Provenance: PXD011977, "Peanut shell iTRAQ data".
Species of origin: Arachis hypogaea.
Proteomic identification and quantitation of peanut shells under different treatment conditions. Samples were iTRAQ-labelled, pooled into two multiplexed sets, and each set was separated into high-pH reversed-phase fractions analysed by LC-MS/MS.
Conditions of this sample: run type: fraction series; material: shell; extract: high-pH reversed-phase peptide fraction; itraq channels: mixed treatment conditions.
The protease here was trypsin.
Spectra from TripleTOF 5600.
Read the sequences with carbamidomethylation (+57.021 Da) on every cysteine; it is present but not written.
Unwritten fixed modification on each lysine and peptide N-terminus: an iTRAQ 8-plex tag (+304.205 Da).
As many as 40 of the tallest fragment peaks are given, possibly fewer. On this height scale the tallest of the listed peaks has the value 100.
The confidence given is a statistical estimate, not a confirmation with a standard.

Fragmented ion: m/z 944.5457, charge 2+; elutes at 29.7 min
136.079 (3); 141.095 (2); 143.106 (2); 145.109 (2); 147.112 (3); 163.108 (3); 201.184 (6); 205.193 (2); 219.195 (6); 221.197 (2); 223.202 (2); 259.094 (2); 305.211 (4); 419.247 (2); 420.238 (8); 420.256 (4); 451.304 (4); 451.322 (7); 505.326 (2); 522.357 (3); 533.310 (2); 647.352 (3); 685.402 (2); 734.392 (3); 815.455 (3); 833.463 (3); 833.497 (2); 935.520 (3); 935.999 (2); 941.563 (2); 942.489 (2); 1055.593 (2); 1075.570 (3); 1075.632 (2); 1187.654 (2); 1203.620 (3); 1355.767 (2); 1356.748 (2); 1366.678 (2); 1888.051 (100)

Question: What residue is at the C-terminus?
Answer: Lysine (K).

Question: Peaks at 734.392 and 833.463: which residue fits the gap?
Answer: The residue mass of valine (V) is 99.068, which matches the gap of 99.071.

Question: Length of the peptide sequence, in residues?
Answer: Peptide length = 11 residues.

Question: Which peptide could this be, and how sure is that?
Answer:
1. DINSVLEQYAK | 0.99

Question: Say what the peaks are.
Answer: 1888.051 = precursor; 420.238 = b1; 451.322 = y1; 305.211 = intact tag; 136.079 = imm(Y); 935.520 = precursor-H2O++; 833.463 = b5; 815.455 = b5-H2O; 522.357 = y2; 734.392 = b4; 1055.593 = y6; 505.326 = a2; 1355.767 = y9

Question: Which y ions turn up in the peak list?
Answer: y1, y2, y6 and y9.

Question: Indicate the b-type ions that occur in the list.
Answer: b1, b4 and b5.

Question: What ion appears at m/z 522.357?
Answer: The annotation at m/z 522.357 is y2, which stands for the last 2 residues (AK), charge 1+.